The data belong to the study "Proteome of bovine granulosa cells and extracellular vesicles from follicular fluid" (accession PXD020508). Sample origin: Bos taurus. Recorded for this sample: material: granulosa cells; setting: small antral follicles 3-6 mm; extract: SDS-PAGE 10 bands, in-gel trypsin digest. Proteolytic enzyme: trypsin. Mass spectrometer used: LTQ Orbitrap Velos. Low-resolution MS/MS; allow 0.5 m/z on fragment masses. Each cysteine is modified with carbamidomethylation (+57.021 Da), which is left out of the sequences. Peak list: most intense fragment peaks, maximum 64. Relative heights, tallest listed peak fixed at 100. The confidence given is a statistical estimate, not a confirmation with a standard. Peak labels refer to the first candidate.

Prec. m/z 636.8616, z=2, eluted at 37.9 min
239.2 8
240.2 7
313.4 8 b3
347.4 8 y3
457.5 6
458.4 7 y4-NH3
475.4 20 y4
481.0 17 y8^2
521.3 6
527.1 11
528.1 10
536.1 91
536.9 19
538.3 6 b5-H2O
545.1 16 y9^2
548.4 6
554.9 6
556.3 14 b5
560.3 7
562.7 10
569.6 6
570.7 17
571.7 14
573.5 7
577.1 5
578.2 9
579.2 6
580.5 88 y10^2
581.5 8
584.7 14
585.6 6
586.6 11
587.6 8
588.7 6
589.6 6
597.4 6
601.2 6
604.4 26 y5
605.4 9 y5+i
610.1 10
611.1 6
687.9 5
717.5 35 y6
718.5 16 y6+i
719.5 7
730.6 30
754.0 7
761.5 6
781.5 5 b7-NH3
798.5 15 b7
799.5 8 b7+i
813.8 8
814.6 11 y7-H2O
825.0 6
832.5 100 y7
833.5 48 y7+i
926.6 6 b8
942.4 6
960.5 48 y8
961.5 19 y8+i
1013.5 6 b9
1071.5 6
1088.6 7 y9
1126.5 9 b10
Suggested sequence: IAQKDIEQSIK
ID confidence: confident, 99%
Modifications: none; Theoretical neutral mass: 1271.7085 Da; Precursor error: +0.1 ppm; Intensity explained: 57%; Bonds covered: 10 of 10; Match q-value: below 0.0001; Source protein: Annexin A4 (ANXA4, P13214); Location: 215-225; Organism: Bos taurus; Residues whose order the peaks leave open: none